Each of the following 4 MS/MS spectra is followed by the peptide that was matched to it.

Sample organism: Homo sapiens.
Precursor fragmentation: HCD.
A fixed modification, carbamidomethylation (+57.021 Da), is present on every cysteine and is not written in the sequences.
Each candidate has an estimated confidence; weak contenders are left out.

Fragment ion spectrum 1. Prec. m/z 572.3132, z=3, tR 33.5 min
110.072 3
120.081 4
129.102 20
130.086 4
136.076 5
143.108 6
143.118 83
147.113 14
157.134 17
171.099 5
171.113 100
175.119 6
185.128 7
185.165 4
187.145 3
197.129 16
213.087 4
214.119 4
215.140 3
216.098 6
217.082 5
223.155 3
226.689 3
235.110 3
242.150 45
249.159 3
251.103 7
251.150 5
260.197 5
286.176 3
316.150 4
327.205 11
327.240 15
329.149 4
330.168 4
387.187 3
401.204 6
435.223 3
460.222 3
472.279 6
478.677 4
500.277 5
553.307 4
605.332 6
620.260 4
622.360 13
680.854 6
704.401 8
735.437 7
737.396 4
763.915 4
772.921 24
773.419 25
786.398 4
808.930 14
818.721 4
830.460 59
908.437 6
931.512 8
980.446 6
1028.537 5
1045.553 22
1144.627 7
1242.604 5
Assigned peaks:
| m/z | ion |
|---|---|
| 147.11 | y1+ |
| 260.20 | y2+ |
| 830.46 | y7+ |
| 931.51 | y8+ |
| 1045.55 | y9+ |
| 1144.63 | y10+ |
| 680.85 | y12++ |
| 737.40 | y13++ |
| 772.92 | y14++ |
| 171.11 | b2+ |
| 242.15 | b3+ |
| 129.10 | y1-H2O+ |
| 130.09 | y1-NH3+ |
| 1028.54 | y9-NH3+ |
| 763.92 | y14-H2O++ |
| 143.12 | a2+ |
| 157.13 | internal AL-CO |
| 185.13 | internal AL |
| 187.15 | internal LT-CO |
| 197.13 | internal LT-H2O |
| 213.09 | internal PD |
| 214.12 | internal VN |
| 215.14 | internal LT |
| 216.10 | internal NT |
| 217.08 | internal TD |
| 286.18 | internal ALT |
| 316.15 | internal TDV |
| 329.15 | internal DVN |
| 330.17 | internal LTD |
| 401.20 | internal ALTD |
| 472.28 | internal ETKL |
| 773.42 | y14++ isotope |
ID: VAALTDVNTPDETKLK
Estimated confidence: confident
Error: +1.7 ppm
Observed mass: 1713.918 Da
Residues whose order the peaks leave open: V1-A2, T5-D6, P10-K14

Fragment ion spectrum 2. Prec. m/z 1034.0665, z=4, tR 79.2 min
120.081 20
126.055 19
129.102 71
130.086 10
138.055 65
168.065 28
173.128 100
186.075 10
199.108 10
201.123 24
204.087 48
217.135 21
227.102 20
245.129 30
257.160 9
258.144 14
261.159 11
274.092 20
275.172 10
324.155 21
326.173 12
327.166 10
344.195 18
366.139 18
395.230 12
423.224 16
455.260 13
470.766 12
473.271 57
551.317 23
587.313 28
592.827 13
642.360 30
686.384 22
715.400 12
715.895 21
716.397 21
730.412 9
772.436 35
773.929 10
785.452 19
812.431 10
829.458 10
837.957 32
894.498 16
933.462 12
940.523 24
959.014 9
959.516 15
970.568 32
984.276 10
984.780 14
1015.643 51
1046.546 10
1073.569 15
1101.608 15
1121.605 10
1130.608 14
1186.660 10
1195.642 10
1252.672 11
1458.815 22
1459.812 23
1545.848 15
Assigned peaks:
| m/z | ion |
|---|---|
| 275.17 | y2+ |
| 473.27 | y4+ |
| 587.31 | y5+ |
| 686.38 | y6+ |
| 785.45 | y7+ |
| 970.57 | y9+ |
| 1101.61 | y10+ |
| 1458.82 | y13+ |
| 1545.85 | y14+ |
| 1073.57 | y19++ |
| 1195.64 | y21++ |
| 201.12 | b2+ |
| 395.23 | b4+ |
| 129.10 | y1-H2O+ |
| 130.09 | y1-NH3+ |
| 257.16 | y2-H2O+ |
| 258.14 | y2-NH3+ |
| 455.26 | y4-H2O+ |
| 1121.61 | y20-NH3++ |
| 173.13 | a2+ |
| 324.16 | internal PPE |
| 326.17 | internal PEV |
| 327.17 | internal PTQ |
| 344.20 | internal PFV |
| 423.22 | internal PPEV |
| 551.32 | internal PPEVK |
| 120.08 | F immonium |
| 1459.81 | y13+ isotope |
ID: SIPPEVKFNKPFVFLMIEQNTKSPLFMGKVVNPTQK
Estimated confidence: fairly confident
Error: +2.7 ppm
Observed mass: 4132.237 Da
Residues whose order the peaks leave open: S1-I2, E5-L15, M16-I17, E18-K22, P24-F26, G28-K29, P33-T34, Q35-K36

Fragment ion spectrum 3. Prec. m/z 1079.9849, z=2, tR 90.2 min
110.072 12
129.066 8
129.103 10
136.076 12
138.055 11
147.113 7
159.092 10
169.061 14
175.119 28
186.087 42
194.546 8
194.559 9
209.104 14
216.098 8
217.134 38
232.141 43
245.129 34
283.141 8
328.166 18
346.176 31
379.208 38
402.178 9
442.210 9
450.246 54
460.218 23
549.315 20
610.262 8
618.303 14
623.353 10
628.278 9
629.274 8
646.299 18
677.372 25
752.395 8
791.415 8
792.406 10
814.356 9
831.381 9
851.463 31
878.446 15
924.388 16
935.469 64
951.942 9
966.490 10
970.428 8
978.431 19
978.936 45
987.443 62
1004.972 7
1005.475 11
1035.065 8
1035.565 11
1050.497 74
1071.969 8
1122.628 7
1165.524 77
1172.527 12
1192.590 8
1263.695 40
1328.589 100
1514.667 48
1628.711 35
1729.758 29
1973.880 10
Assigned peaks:
| m/z | ion |
|---|---|
| 175.12 | y1+ |
| 232.14 | y2+ |
| 379.21 | y3+ |
| 450.25 | y4+ |
| 549.32 | y5+ |
| 677.37 | y6+ |
| 791.42 | y7+ |
| 878.45 | y8+ |
| 935.47 | y9+ |
| 1050.50 | y10+ |
| 1165.52 | y11+ |
| 1328.59 | y12+ |
| 1514.67 | y13+ |
| 1628.71 | y14+ |
| 1729.76 | y15+ |
| 1973.88 | y17+ |
| 987.44 | y17++ |
| 186.09 | b2+ |
| 283.14 | b3+ |
| 831.38 | b7+ |
| 978.43 | y17-H2O++ |
| 978.94 | y17-NH3++ |
| 169.06 | b2-NH3+ |
| 628.28 | b6-NH3+ |
| 814.36 | b7-NH3+ |
| 216.10 | internal TN |
| 217.13 | internal PF-CO |
| 245.13 | internal PF |
| 328.17 | internal PFT-H2O |
| 346.18 | internal PFT |
| 402.18 | internal TNW |
| 460.22 | internal PFTN |
| 646.30 | internal PFTNW |
| 136.08 | Y immonium |
| 159.09 | W immonium |
ID: GQPFTNWYDN[+0.9840]GSNQVAFGR
Estimated confidence: confident
Error: +2.2 ppm
Observed mass: 2157.955 Da
Residues whose order the peaks leave open: G1-Q2

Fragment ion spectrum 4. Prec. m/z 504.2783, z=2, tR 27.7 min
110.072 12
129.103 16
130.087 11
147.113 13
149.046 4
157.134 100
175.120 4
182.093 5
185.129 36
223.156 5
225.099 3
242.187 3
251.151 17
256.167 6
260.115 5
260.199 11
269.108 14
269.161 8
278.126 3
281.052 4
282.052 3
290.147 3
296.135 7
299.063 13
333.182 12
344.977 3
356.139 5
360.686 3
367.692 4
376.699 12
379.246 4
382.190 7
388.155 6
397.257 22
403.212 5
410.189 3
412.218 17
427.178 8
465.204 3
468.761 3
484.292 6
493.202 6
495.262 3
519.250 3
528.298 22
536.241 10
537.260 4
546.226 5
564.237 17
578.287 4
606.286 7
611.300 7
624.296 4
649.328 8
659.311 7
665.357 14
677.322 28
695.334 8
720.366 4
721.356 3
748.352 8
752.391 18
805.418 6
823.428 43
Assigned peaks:
| m/z | ion |
|---|---|
| 147.11 | y1+ |
| 260.20 | y2+ |
| 397.26 | y3+ |
| 528.30 | y4+ |
| 665.36 | y5+ |
| 333.18 | y5++ |
| 752.39 | y6+ |
| 376.70 | y6++ |
| 823.43 | y7+ |
| 412.22 | y7++ |
| 468.76 | y8++ |
| 185.13 | b2+ |
| 256.17 | b3+ |
| 611.30 | b6+ |
| 748.35 | b7+ |
| 129.10 | y1-H2O+ |
| 130.09 | y1-NH3+ |
| 242.19 | y2-H2O+ |
| 379.25 | y3-H2O+ |
| 367.69 | y6-H2O++ |
| 805.42 | y7-H2O+ |
| 403.21 | y7-H2O++ |
| 157.13 | a2+ |
| 720.37 | a7+ |
| 223.16 | internal HL-CO |
| 225.10 | internal SH |
| 251.15 | internal HL |
| 269.11 | internal HM |
| 278.13 | internal ASH-H2O |
| 296.14 | internal ASH |
| 356.14 | internal SHM |
| 382.19 | internal MHL |
| 427.18 | internal ASHM |
| 493.20 | internal SHMH |
| 519.25 | internal HMHL |
| 110.07 | H immonium |
ID: AIASHMHLK
Estimated confidence: confident
Error: +3.8 ppm
Observed mass: 1006.542 Da
Residues whose order the peaks leave open: none